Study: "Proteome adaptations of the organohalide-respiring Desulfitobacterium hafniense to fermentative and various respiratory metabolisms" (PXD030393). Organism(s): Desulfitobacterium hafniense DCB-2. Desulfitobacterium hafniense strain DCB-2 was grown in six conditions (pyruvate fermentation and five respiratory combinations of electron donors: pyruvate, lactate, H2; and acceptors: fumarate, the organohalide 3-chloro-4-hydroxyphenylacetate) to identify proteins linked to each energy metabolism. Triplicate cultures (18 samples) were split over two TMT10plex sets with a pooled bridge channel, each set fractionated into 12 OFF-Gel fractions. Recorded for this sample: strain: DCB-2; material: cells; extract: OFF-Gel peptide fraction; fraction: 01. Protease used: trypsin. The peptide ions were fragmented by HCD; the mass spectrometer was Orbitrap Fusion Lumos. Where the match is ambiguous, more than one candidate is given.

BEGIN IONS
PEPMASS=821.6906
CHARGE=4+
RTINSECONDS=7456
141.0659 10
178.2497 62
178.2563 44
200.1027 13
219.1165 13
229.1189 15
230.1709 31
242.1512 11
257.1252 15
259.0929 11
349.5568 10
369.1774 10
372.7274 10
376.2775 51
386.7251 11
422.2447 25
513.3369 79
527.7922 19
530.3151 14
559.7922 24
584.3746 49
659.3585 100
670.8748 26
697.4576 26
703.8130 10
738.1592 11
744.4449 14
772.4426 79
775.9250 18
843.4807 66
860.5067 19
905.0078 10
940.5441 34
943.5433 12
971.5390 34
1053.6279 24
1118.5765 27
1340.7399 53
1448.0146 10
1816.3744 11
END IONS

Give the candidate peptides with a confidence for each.
[TMT6plex]-ATQEIAQM[Oxidation]VEELQQVGTELNELAHK[TMT6plex] - 99%

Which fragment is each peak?
200.1027  AQ internal
229.1189  VE internal
230.1709  whole tag
242.1512  LQ internal
257.1252  QQ internal
259.0929  EE internal
376.2775  y1+
513.3369  y2+
530.3151  b3+
584.3746  y3+
659.3585  b4+
670.8748  y10++
697.4576  y4+
744.4449  a5+
772.4426  b5+
775.9250  y12-NH3++
843.4807  b6+
905.0078  y14++
940.5441  y6+
943.5433  a7+
971.5390  b7+
1053.6279  y7+
1118.5765  b8+
1340.7399  y10+

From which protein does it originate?
Methyl-accepting chemotaxis sensory transducer (Dhaf_4040, B8FT34), residues 260 to 284.

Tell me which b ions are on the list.
b3, b4, b5, b6, b7 and b8.

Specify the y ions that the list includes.
y1, y2, y3, y4, y6, y7, y10 and y14.

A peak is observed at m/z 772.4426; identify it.
The peak at m/z 772.4426 is b5+: the first 5 residues (ATQEI), charge 1+.